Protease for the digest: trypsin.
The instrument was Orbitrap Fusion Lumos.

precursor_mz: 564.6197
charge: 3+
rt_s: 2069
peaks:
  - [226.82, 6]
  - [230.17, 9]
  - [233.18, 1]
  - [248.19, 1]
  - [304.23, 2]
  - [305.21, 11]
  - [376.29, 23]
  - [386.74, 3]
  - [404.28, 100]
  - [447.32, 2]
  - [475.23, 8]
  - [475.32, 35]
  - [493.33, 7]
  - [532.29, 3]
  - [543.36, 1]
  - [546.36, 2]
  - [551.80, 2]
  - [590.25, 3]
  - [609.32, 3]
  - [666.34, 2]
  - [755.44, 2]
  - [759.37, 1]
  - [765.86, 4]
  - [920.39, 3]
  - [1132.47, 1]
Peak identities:
305.21,intact tag
376.29,a1+
386.74,b4++
404.28,b1+
475.23,y4+
543.36,b2-NH3+
551.80,b7++
590.25,y5+
609.32,b8++
666.34,b9++
755.44,b4-NH3+
759.37,b11++
920.39,y8+
1132.47,y10+
Putative peptide: [TMTpro]-VRPDMAQN[Deamidated]NADR
Chance of being right: 99%
Alternative assignments: none in contention
Mods: a TMTpro tag on the N-terminus and deamidation on N8 | Molecular formula: C62[13C]7H115N21[15N]2O24S | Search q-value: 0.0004 | Precursor neutral mass: 1690.837 Da